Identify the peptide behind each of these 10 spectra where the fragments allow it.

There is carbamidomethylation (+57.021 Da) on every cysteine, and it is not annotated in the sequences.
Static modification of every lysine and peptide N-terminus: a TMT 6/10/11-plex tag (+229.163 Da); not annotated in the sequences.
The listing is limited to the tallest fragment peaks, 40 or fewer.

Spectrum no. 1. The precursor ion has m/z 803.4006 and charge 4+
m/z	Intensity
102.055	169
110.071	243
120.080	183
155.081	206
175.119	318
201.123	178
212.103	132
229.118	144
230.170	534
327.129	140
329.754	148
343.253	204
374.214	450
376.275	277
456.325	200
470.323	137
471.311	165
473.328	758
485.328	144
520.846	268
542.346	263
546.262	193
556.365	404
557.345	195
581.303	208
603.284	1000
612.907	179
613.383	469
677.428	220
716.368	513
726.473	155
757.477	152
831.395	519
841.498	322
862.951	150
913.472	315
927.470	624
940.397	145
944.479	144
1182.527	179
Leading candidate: unassigned

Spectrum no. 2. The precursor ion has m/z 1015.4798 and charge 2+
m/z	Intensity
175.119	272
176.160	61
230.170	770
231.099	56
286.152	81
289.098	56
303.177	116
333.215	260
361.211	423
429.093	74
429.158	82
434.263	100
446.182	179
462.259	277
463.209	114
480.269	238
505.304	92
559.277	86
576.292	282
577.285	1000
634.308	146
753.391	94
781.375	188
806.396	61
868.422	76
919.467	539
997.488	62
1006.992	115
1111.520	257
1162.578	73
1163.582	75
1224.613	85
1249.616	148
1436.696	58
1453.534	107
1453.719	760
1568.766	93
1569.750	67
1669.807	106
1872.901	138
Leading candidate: unidentified

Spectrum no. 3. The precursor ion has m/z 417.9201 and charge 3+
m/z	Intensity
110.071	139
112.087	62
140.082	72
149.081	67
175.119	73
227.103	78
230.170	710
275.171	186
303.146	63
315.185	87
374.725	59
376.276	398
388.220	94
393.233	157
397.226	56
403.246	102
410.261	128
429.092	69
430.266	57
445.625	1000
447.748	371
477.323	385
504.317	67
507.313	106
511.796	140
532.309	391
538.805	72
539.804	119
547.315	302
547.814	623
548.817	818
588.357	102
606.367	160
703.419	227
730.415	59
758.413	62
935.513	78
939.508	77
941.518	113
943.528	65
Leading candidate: M(ox)GLVETK (prob. 0.65) or something unlisted (prob. 0.35)
Annotation:
230.170 intact tag
376.276 y1
477.323 y2
547.315 b3
588.357 y3-H2O
606.367 y3

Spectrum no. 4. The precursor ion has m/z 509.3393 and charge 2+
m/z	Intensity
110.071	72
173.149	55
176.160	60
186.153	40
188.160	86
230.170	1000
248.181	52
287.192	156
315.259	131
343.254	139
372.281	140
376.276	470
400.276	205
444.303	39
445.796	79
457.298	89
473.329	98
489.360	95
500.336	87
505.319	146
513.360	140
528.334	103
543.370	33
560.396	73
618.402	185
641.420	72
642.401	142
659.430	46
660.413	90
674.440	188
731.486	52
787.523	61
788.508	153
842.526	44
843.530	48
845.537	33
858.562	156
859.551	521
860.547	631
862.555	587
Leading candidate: not identified

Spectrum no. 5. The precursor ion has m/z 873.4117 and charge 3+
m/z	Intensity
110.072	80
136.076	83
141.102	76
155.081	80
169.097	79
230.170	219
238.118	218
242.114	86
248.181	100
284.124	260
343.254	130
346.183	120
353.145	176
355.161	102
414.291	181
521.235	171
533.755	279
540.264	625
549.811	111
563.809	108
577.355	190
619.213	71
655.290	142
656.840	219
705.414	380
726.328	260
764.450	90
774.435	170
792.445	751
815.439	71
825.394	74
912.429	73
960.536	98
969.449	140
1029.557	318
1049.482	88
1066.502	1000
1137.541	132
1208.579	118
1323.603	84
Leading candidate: none found

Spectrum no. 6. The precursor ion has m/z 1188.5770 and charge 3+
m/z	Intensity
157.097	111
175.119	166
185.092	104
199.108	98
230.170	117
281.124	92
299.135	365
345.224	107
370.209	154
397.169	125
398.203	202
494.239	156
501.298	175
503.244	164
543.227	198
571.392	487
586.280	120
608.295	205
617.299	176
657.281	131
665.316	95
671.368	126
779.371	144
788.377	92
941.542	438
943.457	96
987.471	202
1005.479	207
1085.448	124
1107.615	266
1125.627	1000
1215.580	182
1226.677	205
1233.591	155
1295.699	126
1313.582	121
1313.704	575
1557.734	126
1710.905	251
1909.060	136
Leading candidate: RDT(ph)SSNDINGGVEPTPSNVSTPSPSADLLGLR with an M+1 precursor (prob. 0.90)
Bonds covered: 10 of 31
Annotation:
157.097 int GV
175.119 y1
185.092 int PS
199.108 int PT
230.170 intact tag
281.124 int PSN-H2O
299.135 int PSN
345.224 y3
398.203 int PSNV
494.239 b7-H3PO4(2+)
501.298 b2
543.227 b7(2+)
571.392 y5
586.280 int PSNVST
671.368 b4-H3PO4
941.542 y9
987.471 b7-H3PO4
1085.448 b7
1107.615 y11-H2O
1125.627 y11
1226.677 y12
1295.699 y13-H2O
1313.704 y13
1710.905 y17

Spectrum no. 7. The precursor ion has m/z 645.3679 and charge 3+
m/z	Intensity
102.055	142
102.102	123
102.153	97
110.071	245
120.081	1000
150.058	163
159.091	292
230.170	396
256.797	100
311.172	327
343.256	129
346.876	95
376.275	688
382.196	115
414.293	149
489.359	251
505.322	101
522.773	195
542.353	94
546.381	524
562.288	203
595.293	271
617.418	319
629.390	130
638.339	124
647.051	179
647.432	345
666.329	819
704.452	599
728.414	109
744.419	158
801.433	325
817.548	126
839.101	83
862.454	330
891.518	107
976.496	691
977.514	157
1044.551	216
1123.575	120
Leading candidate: unidentified

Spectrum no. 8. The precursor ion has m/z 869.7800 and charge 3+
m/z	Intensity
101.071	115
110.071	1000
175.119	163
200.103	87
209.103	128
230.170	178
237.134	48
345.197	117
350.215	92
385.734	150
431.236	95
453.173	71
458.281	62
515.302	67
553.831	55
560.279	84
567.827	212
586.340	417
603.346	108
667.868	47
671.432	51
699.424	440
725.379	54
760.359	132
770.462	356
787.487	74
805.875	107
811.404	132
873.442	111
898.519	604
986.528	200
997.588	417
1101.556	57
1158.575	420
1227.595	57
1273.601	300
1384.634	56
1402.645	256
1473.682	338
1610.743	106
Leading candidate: no reliable match

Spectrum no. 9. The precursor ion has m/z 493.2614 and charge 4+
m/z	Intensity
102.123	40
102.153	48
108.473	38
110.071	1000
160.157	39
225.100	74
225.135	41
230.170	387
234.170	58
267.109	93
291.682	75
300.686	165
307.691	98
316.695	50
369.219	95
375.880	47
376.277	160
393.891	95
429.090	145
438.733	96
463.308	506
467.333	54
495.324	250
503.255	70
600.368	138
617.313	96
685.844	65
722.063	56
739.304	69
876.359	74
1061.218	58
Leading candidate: none found

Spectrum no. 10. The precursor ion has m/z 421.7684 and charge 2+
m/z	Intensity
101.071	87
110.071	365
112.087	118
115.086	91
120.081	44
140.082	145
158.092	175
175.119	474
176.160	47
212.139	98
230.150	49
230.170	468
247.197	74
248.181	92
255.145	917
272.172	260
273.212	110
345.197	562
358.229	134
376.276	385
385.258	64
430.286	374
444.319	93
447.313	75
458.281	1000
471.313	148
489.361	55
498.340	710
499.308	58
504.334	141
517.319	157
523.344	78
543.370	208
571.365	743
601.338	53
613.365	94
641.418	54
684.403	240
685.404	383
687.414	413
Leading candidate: no peptide assigned

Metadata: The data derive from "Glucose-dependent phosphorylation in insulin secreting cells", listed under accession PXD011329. The sample comes from Rattus norvegicus. Digestion of the proteins employed trypsin. Measured on LTQ Orbitrap Elite.